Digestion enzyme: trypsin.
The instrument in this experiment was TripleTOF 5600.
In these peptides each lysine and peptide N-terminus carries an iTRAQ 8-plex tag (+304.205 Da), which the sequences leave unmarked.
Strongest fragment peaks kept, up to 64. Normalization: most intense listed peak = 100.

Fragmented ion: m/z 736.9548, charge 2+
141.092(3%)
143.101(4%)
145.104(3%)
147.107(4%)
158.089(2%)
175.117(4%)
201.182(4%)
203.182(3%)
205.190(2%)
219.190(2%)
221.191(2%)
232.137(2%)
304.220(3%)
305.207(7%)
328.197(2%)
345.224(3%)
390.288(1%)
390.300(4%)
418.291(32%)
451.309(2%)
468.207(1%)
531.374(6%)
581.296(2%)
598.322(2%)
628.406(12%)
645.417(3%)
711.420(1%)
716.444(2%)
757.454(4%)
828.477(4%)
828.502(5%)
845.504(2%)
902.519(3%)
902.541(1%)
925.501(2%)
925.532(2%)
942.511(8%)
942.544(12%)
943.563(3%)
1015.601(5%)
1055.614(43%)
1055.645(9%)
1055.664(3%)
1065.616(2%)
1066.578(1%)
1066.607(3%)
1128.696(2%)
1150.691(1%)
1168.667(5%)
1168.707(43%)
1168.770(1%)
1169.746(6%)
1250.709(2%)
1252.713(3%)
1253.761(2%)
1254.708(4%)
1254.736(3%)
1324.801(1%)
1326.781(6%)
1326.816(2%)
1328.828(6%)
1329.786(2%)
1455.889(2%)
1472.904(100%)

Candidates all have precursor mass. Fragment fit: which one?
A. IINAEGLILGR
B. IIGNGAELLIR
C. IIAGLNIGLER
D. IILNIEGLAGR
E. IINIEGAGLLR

A: IINAEGLILGR.

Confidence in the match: 99%
Ions assigned: 158.089 y1-NH3 | 175.117 y1 | 232.137 y2 | 328.197 y3-NH3 | 345.224 y3 | 390.300 a1 | 418.291 b1 | 531.374 b2 | 628.406 y6 | 645.417 b3 | 716.444 b4 | 757.454 y7 | 828.477 b5-NH3 | 828.502 y8 | 845.504 b5 | 902.519 b6 | 925.501 y9-NH3 | 942.544 y9 | 1015.601 b7 | 1055.614 y10 | 1128.696 b8 | 1472.904 p